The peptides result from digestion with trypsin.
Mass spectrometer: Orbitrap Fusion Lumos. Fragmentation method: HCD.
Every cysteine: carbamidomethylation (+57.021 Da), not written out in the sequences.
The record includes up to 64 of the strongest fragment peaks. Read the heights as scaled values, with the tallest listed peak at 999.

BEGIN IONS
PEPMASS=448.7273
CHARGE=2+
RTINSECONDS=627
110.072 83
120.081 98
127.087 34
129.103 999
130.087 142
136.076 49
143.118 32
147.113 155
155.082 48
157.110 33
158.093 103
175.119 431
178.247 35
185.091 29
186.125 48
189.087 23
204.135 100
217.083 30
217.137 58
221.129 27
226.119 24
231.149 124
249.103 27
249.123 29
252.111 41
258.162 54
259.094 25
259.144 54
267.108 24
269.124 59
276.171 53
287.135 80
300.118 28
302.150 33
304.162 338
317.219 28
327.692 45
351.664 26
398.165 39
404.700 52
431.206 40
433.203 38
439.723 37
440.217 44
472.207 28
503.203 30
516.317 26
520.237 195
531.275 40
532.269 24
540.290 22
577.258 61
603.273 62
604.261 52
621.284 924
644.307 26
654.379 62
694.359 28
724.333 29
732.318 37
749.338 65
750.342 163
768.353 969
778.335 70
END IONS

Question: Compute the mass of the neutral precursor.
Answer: The neutral mass is 895.440 Da, from (m/z − 1.00728) × 2.

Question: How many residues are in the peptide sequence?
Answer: 7 residues long.

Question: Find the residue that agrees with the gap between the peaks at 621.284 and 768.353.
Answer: Gap of 147.069 observed, consistent with residue mass 147.068 for phenylalanine (F).

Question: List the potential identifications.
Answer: KFTSEER
Chance of being right: 99%

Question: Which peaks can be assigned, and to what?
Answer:
120.081 F immonium
157.110 y1-H2O
158.093 y1-NH3
175.119 y1
189.087 internal-TS
217.083 internal-SE
221.129 internal-FT-CO
249.123 internal-FT
252.111 y4-NH3^2+
258.162 b2-H2O
259.094 internal-EE
259.144 b2-NH3
276.171 b2
287.135 y2-NH3
304.162 y2
433.203 y3
439.723 p-H2O^2+
440.217 p-NH3^2+
520.237 y4
603.273 y5-H2O
604.261 y5-NH3
621.284 y5
750.342 y6-H2O
768.353 y6

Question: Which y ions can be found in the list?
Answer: y1, y2, y3, y4, y5 and y6.

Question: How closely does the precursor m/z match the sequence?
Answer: Theoretical m/z 448.7272; mass error +0.1 ppm.

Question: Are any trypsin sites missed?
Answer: Uncut after K1; total 1.